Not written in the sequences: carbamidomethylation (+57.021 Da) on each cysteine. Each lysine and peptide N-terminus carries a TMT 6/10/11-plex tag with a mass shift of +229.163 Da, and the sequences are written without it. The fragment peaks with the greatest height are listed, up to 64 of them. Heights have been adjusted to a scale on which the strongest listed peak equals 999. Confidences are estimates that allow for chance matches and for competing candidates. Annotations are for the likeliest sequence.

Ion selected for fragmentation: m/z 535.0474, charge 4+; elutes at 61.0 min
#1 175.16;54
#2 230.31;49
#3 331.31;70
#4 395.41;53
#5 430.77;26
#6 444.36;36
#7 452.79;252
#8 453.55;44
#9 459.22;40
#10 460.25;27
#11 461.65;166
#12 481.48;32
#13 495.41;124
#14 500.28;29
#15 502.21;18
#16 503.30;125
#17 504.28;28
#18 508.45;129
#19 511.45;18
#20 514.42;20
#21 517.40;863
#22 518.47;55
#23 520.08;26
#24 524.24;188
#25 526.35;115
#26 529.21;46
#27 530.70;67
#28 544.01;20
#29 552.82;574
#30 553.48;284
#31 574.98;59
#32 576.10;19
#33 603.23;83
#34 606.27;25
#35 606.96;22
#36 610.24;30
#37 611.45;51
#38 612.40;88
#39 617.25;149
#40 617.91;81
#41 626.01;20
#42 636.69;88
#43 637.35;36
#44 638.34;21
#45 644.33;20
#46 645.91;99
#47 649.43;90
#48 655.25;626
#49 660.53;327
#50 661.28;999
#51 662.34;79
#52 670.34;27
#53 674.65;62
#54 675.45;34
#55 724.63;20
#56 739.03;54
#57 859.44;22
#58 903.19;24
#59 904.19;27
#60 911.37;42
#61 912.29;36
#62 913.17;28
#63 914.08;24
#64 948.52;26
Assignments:
y3: 661.28
y6^2+: 517.40
b11^3+: 655.25
b6^2+: 552.82
y5^2+: 452.79
b7^2+: 617.25
y6-H2O^2+: 508.45
b5^2+: 495.41
b10^3+: 612.40
y11^3+: 603.23
y3 isotope: 662.34
y7^2+: 574.98
b9^2+: 739.03
y1: 175.16
y11^2+: 904.19
Candidate sequences:
1. TTKAEDENEKER (99%)
Modifications: only the fixed ones; Monoisotopic mass: 2136.1631 Da; Precursor error: -1.2 ppm; Species: Rattus norvegicus; Neutral mass: 2136.160 Da; Stretches of unproven order: T2-E5, N8-E9

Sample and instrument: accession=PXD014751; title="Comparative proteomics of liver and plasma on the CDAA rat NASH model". The sample was prepared from Rattus norvegicus. Recorded for this sample: strain: Han Wistar (RjHan:WI); time: 12 weeks on diet; diet: CDAA and CSAA animals mixed in one TMT plex. Digestion: trypsin. Recorded with CID fragmentation (instrument: Orbitrap Fusion Lumos). Fragments were measured at unit resolution, so match them within 0.5 m/z.